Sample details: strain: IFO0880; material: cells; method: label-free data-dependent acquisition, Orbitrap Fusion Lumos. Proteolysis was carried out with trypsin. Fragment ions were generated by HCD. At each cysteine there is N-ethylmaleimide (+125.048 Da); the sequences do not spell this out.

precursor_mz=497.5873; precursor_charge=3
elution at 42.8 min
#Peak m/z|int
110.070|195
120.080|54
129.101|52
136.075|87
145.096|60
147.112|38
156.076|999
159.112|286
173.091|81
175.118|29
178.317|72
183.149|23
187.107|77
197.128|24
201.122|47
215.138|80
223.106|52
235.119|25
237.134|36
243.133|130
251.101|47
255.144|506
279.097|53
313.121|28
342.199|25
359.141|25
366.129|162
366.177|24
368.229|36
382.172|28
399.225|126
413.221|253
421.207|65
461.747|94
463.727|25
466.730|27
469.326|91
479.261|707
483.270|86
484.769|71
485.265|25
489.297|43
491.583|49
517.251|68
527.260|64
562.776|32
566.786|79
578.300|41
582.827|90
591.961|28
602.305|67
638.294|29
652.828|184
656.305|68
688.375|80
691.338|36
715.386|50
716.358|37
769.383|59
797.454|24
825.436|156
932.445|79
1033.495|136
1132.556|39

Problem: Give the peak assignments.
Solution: y1 +K at 147.112, y4 +HQD at 527.260, y5 +E at 656.305, y6 +L at 769.383, y7 +Y at 932.445, y7++ at 466.730, y8 +T at 1033.495, y8++ at 517.251, y9 +V at 1132.556, y9++ at 566.786, y10++ +A at 602.305, y11++ +T at 652.828, b2 +SV at 187.107, y1-H2O at 129.101, y5-H2O at 638.294, a2 at 159.112, parent-H2O+++ at 491.583, Imm-H at 110.070, Imm-Y at 136.075

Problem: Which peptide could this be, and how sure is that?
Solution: SVTAVTYLEHQDK (0.99)